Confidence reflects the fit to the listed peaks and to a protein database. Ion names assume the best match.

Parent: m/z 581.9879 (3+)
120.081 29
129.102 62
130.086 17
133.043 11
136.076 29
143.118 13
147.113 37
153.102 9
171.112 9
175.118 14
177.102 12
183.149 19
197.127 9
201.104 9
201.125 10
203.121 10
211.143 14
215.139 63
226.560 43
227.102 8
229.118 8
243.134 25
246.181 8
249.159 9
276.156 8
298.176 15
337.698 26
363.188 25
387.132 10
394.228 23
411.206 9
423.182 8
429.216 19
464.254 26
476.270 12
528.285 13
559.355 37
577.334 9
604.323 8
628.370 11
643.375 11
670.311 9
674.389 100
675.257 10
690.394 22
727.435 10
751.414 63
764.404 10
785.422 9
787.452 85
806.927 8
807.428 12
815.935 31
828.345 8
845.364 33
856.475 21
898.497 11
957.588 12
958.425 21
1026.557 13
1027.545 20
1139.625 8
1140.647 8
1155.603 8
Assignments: 147.11 is y1, 276.16 is y2, 363.19 is y3, 476.27 is y4, 604.32 is y5, 643.38 is y11++, 751.41 is y13++, 815.94 is y14++, 243.13 is b2, 1027.55 is b9, 129.10 is y1-H2O, 130.09 is y1-NH3, 806.93 is y14-H2O++, 807.43 is y14-NH3++, 215.14 is a2
Candidates, best first:
1. LESELRDLALQISEK [very strong, 99%]
Molecular formula: C75H130N20O27
Mass error: +0.3 ppm
Matched intensity: 31%
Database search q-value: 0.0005
Source protein: DNA repair protein RecN (Ferpe_1128, H9UCI6)
Precursor neutral mass: 1742.942 Da

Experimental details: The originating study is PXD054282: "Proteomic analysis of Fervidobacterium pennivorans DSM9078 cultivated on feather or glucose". Species: Fervidobacterium pennivorans DSM 9078. Recorded for this sample: strain: DSM 9078; genome: CP003260. Digestion enzyme: trypsin. Measurements were performed with Orbitrap Exploris 480 as the instrument.